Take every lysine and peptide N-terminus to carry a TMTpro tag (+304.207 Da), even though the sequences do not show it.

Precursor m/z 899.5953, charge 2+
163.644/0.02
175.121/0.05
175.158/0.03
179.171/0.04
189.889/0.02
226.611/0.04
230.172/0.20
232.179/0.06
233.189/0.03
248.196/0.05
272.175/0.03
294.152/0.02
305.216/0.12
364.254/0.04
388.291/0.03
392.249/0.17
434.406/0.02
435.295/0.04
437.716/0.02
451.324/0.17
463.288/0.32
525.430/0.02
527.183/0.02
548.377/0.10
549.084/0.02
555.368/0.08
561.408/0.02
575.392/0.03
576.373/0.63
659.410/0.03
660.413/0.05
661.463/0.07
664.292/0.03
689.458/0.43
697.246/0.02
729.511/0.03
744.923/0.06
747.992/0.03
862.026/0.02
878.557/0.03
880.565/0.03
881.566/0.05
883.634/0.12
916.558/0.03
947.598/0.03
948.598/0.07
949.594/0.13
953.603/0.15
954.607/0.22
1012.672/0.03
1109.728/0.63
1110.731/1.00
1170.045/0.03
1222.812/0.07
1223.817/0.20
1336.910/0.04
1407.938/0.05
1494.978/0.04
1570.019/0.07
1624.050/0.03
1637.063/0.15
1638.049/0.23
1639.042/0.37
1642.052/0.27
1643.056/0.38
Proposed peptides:
- SAIIPEKK | 99%
Modifications: only the fixed ones | Monoisotopic mass: 1797.1546 Da | Precursor mass error: +11.9 ppm | Backbone bonds with an ion: 7 of 7 | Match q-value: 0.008 | Organism: Mus musculus | Order taken from the database: none
Ions assigned: 305.216: intact tag | 364.254: a1 | 392.249: b1 | 435.295: a2 | 451.324: y1 | 463.288: b2 | 548.377: a3 | 555.368: y4^2+ | 576.373: b3 | 659.410: int. PEK | 661.463: a4 | 689.458: b4 | 883.634: y2 | 1012.672: y3 | 1109.728: y4 | 1222.812: y5

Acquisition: The sample derives from Mus musculus. The sample: run type: fraction series; material: neocortex; fraction: basic pH fraction 20. Digestion: trypsin. Mass spectrometer: Orbitrap Exploris 480. Fragmentation method: HCD.